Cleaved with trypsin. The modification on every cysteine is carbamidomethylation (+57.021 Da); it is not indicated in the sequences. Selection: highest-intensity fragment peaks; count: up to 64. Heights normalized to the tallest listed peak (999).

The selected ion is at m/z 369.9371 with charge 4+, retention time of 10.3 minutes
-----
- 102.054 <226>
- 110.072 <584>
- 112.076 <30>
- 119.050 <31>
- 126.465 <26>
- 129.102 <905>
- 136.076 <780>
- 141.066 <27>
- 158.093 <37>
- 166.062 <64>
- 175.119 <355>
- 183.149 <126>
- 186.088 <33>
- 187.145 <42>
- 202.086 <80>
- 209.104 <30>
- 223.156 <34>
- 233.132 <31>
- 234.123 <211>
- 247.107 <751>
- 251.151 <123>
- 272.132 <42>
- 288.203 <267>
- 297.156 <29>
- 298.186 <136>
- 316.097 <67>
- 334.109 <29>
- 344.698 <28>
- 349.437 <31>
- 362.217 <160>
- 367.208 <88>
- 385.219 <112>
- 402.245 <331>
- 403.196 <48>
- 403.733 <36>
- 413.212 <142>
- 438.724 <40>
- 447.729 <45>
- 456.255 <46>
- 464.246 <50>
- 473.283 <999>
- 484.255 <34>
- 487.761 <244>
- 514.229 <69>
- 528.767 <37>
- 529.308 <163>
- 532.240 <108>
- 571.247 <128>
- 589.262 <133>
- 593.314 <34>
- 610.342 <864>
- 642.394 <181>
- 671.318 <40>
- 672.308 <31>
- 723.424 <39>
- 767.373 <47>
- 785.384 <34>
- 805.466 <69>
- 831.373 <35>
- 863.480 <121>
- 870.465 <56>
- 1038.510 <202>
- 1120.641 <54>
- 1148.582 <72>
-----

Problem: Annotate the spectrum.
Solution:
- 473.28: y4
- 610.34: y5
- 136.08: imm(Y)
- 110.07: imm(H)
- 175.12: y1
- 402.25: y3
- 288.20: y2
- 102.05: a1
- 1038.51: y9-H2O
- 362.22: y6++
- 589.26: b5-H2O
- 251.15: internal IH
- 863.48: y8-CH4SO
- 385.22: y3-NH3
- 532.24: b4-H2O
- 316.10: internal EGM[Oxidation]-H2O
- 870.47: y7
- 464.25: y8++
- 403.20: b3-H2O
- 456.26: y4-NH3
- 723.42: y6
- 528.77: y9++
- 158.09: y1-NH3
- 593.31: y5-NH3
- 223.16: internal IH-CO
- 186.09: internal AN
- 209.10: internal HA
- 334.11: internal EGM[Oxidation]

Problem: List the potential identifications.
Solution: {"EYKEGM[Oxidation]IHANIR": "high, 99%"}

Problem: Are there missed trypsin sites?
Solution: No cut occurred after K3, so the count is 1.

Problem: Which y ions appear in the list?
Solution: y1, y2, y3, y4, y5, y6, y7, y8 and y9.

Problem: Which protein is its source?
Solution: Methyltransferase (SMACR_09545, A0A8S8ZWZ3), residues 366 to 377.

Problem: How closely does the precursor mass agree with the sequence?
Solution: Calc. m/z 369.9371, error +0.1 ppm.